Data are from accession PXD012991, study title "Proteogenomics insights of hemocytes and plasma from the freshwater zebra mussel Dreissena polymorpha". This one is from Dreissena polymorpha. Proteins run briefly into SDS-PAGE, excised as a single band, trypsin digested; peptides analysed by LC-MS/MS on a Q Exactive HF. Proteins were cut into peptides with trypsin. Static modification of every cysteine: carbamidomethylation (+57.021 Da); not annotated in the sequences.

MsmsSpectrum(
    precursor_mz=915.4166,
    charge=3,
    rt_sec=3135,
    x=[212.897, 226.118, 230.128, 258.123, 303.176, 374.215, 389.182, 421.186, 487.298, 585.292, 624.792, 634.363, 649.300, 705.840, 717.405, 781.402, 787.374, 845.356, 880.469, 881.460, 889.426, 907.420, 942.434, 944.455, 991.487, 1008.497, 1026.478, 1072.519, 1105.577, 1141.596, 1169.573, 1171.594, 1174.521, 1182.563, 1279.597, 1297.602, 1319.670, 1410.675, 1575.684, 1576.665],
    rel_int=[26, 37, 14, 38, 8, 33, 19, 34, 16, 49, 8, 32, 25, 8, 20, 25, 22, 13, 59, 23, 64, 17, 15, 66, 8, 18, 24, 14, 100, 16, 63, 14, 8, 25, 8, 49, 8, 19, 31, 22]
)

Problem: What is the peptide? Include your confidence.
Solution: MKEFGDHVTEGQTDPQYM(+15.99)FLAQR, probability 0.99

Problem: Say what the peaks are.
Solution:
y2	303.176
y3	374.215
b3	389.182
y4	487.298
y9^2	585.292
y5	634.363
y6-64	717.405
y6	781.402
b7	845.356
y7-64	880.469
y7	944.455
y8	1072.519
y9-64	1105.577
y9	1169.573
b10	1174.521
b14	1575.684